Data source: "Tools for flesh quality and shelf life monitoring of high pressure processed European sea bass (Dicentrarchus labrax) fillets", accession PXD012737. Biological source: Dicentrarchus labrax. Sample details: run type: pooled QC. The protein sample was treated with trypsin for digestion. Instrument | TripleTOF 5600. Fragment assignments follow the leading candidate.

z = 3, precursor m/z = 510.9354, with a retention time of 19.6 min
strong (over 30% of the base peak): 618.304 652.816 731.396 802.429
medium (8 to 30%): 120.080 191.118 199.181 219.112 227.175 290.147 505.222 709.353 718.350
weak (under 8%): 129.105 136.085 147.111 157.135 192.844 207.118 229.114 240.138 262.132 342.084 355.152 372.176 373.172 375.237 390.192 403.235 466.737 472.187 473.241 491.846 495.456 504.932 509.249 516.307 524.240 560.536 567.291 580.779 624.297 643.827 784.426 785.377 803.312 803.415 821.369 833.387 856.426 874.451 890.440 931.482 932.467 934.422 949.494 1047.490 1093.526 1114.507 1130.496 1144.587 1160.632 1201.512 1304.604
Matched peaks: y1+ = 147.111, a2+ = 199.181, b2+ = 227.175, int. GSLD = 373.172, y7++ = 466.737, precursor-H2O+++ = 504.932, y8++ = 524.240, y9++ = 580.779, y10++ = 624.297, y11++ = 652.816, y12++ = 709.353, y8+ = 1047.490, y11+ = 1304.604
Best hit: LLGSLDIDHEQYK
Estimated probability: 90%
Mods: none | Calculated mass: 1529.7726 Da | Explained intensity: 33%